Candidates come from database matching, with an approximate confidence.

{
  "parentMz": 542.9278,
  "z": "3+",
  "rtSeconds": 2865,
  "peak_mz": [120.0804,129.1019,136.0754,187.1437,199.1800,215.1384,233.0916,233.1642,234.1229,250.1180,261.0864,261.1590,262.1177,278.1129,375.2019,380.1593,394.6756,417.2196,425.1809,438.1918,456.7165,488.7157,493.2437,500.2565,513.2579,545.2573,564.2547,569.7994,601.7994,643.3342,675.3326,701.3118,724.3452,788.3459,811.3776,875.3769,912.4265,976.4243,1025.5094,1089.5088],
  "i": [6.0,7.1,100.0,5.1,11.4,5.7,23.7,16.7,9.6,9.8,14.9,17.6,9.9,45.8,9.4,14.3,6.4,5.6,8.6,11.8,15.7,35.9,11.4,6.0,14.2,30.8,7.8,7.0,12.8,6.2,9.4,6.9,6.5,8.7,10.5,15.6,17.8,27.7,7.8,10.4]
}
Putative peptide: YNFLITSSHM(+15.99)QNR
Confidence: 0.99
Formula: C70H107N21O22S
Precursor mass error: -0.3 ppm
Matched intensity: 89%
Bonds covered: 9 of 12
Neutral mass: 1625.762 Da
Residues the ladder does not order: Y1-N2, Q11-R13
Interpreted peaks: 120.0804 [imm. F], 136.0754 [imm. Y], 187.1437 [internal IT-CO], 215.1384 [internal IT], 233.1642 [internal FL-CO], 234.1229 [internal NF-CO], 250.1180 [a2], 261.0864 [b2-NH3], 261.1590 [internal FL], 262.1177 [internal NF], 278.1129 [b2], 375.2019 [internal NFL], 394.6756 [y6(2+)], 417.2196 [y3], 425.1809 [b3], 438.1918 [y7(2+)], 456.7165 [y8-CH4SO(2+)], 488.7157 [y8(2+)], 500.2565 [y4-CH4SO], 513.2579 [y9-CH4SO(2+)], 545.2573 [y9(2+)], 564.2547 [y4], 569.7994 [y10-CH4SO(2+)], 601.7994 [y10(2+)], 643.3342 [y11-CH4SO(2+)], 675.3326 [y11(2+)], 701.3118 [y5], 724.3452 [y6-CH4SO], 788.3459 [y6], 811.3776 [y7-CH4SO], 875.3769 [y7], 912.4265 [y8-CH4SO], 976.4243 [y8], 1025.5094 [y9-CH4SO], 1089.5088 [y9]

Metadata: Enzymatic digestion was performed using trypsin. MS2 fragmentation method: HCD.